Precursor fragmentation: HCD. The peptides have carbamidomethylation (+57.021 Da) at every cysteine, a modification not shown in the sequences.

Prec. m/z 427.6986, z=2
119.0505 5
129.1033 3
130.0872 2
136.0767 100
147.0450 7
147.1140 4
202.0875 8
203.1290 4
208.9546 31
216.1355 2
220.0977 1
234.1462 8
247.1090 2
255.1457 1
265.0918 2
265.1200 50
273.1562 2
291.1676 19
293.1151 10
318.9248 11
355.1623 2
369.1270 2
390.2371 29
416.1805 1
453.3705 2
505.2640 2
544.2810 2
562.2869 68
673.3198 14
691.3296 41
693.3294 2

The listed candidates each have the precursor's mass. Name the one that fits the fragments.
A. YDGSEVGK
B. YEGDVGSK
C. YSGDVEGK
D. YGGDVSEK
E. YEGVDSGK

B: YEGDVGSK.

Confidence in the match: confident, 99%
Identified fragments: 129.1033 y1-H2O | 130.0872 y1-NH3 | 136.0767 immonium Y | 147.1140 y1 | 216.1355 y2-H2O | 234.1462 y2 | 265.1200 a2 | 273.1562 y3-H2O | 291.1676 y3 | 293.1151 b2 | 390.2371 y4 | 505.2640 y5 | 544.2810 y6-H2O | 562.2869 y6 | 673.3198 y7-H2O | 691.3296 y7